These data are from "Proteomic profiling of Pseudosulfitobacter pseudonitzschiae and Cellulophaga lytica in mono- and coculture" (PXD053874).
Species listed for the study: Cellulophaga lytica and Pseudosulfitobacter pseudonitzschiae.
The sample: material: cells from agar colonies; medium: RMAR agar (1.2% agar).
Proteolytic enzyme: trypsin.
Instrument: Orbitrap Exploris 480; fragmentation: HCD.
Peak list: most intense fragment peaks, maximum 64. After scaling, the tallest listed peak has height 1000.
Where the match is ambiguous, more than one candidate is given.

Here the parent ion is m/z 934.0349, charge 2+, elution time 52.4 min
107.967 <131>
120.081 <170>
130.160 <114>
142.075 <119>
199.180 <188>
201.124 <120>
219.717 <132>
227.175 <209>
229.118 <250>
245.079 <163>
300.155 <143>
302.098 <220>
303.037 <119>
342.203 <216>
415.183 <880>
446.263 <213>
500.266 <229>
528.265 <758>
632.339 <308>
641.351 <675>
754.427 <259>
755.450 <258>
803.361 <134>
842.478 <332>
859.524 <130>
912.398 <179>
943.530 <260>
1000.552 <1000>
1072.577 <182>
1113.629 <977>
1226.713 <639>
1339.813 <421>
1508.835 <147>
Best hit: IDADILIIGTPIWLGEK, probability 0.99
Chemical formula: C88H143N19O25; Precursor mass error: +2.7 ppm; Intensity explained: 79%; Bonds covered: 11 of 16; Protein match: NADPH-dependent FMN reductase-like domain-containing protein (Celly_3132, F0RDZ4); Organism: Cellulophaga lytica; Termini: one end was not made by the enzyme; Order not shown by the fragments: I1-D2, P11-I12, L14-K17
Peak assignments: 199.18 = internal IL-CO, 201.12 = a2, 227.18 = internal IL, 229.12 = b2, 300.16 = b3, 302.10 = internal DAD, 342.20 = internal DIL, 415.18 = b4, 446.26 = y4, 528.27 = b5, 632.34 = y5, 641.35 = b6, 754.43 = b7, 842.48 = y7, 943.53 = y8, 1000.55 = y9, 1113.63 = y10, 1226.71 = y11, 1339.81 = y12